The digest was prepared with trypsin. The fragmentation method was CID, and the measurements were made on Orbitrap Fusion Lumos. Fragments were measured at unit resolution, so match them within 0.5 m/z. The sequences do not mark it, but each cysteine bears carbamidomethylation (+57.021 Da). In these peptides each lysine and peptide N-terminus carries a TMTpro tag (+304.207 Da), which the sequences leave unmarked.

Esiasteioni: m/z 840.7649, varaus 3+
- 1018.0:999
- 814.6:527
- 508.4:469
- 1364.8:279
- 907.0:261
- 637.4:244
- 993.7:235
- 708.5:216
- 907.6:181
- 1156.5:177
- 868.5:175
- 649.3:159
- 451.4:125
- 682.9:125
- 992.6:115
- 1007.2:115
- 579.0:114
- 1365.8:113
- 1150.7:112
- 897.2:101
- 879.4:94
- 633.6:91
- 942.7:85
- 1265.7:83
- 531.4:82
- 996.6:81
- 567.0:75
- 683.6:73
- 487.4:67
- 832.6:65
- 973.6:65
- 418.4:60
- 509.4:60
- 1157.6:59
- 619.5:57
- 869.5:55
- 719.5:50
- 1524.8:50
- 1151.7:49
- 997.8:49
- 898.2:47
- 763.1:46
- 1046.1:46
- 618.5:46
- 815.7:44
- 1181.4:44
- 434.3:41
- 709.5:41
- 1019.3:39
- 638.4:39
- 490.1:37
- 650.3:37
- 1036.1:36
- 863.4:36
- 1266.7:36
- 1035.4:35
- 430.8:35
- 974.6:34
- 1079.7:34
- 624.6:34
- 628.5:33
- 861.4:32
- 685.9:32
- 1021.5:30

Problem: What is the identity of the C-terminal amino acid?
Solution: Lysine [K].

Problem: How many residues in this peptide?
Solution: It has 17 residues.

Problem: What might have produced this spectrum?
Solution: LLSTLCSADVCQCAEGK (confidence 0.99)

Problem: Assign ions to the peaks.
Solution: y(1) at 451.4, y(2) at 508.4, y(3) at 637.4, y(4) at 708.5, y(5) at 868.5, y(6) at 996.6, y(7) at 1156.5, y(7)²⁺ at 579.0, y(8)²⁺ at 628.5, y(9)²⁺ at 685.9, b(1) at 418.4, b(2) at 531.4, b(3) at 618.5, b(4) at 719.5, b(5) at 832.6, b(6) at 992.6, b(7) at 1079.7, b(8) at 1150.7, b(9) at 1265.7, b(9)²⁺ at 633.6, b(10) at 1364.8, b(10)²⁺ at 682.9, b(11) at 1524.8, b(11)²⁺ at 763.1, b(13)²⁺ at 907.0, b(14)²⁺ at 942.7, b(15)²⁺ at 1007.2, b(5)-H2O at 814.6, b(8)-H2O²⁺ at 567.0, y(2) iso1 at 509.4, y(3) iso1 at 638.4, y(4) iso1 at 709.5, b(5)-H2O iso1 at 815.7, y(5) iso1 at 869.5, b(8) iso1 at 1151.7, y(7) iso1 at 1157.6, b(9) iso1 at 1266.7, b(10) iso1 at 1365.8

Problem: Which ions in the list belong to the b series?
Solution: b1, b2, b3, b4, b5, b6, b7, b8, b9, b10, b11, b13, b14 and b15.

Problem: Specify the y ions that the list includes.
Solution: y1, y2, y3, y4, y5, y6, y7, y8 and y9.

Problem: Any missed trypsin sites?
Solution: No site was missed.

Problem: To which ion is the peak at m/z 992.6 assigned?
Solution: m/z 992.6 is labelled b(6), which refers to the first 6 residues (LLSTLC), charge 1+.